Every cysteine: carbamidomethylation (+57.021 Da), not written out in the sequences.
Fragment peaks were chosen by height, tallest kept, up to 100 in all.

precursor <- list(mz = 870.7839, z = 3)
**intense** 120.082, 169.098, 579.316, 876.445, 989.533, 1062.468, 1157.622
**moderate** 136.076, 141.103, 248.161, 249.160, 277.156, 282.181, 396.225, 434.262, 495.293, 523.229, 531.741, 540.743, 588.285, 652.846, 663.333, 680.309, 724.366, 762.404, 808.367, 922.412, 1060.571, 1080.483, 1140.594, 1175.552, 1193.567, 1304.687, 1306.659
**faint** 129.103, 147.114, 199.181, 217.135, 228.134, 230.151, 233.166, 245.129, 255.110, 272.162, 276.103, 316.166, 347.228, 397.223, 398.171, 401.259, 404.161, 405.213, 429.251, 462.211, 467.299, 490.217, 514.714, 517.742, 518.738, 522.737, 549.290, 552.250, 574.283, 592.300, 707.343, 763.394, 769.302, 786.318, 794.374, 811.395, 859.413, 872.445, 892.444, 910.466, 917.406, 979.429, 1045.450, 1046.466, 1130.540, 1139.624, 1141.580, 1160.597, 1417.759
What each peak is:
120.082: imm F
129.103: y1-H2O
136.076: imm Y
141.103: internal PA-CO
147.114: y1
169.098: internal PA
217.135: internal FP-CO
228.134: internal IN
230.151: y2-H2O
245.129: internal FP
248.161: y2
249.160: a2
272.162: internal GTL
276.103: internal QM(+15.99)
277.156: b2
282.181: internal PAI
316.166: internal FPA
347.228: y3
396.225: internal PAIN
404.161: internal QM(+15.99)Q
405.213: b3
429.251: internal LFPA
434.262: y4
495.293: internal PAINV
549.290: y5
552.250: b4
579.316: y11^2
652.846: y12^2
663.333: y6
680.309: b5
762.404: y7
808.367: b6
859.413: y8-NH3
876.445: y8
922.412: b7
979.429: b8
989.533: y9
1060.571: y10
1062.468: b9-H2O
1080.483: b9
1140.594: y11-NH3
1157.622: y11
1175.552: b10-H2O
1193.567: b10
1304.687: y12
1306.659: b11
1417.759: y13
Possible identities: {"LYQM(+15.99)QQNGTLLFPAINVNDSVTK": "very strong"}
Modifications: oxidation on M4
Calculated mass: 2609.3159 Da
Bonds covered: 21 of 22
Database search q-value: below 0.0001
Stretches of unproven order: L1-Y2

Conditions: The biological source of the sample is Arabidopsis thaliana. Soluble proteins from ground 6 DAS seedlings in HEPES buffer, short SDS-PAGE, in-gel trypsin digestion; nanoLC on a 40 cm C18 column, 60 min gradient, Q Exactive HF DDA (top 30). Conditions of this sample: strain: Col-0; genotype: wild type; material: seedlings (cotyledons); treatment: lincomycin; time: 6 days after sowing; extract: soluble protein fraction. enzyme=trypsin.